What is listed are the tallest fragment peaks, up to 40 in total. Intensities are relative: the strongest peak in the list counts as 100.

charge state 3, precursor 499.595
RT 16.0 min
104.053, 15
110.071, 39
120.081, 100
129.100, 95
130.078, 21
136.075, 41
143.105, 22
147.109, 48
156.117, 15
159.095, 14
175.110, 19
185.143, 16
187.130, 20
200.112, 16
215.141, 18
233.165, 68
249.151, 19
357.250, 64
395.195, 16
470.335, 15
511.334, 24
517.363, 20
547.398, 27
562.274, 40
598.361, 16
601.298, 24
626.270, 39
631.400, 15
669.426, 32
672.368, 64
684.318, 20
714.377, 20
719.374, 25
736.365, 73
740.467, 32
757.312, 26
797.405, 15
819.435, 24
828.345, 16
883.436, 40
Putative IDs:
* GVHAM(ox)GGMAAQIPIK (85%)
Modifications: oxidation on M5 | Monoisotopic mass: 1495.7639 Da | Precursor neutral mass: 1495.763 Da
Labelled peaks: 104.053 M immonium | 110.071 H immonium | 129.100 a2 | 357.250 y3 | 470.335 y4 | 562.274 b7-64 | 626.270 b7 | 669.426 y6 | 740.467 y7 | 757.312 b8 | 828.345 b9

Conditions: Cleaved with trypsin.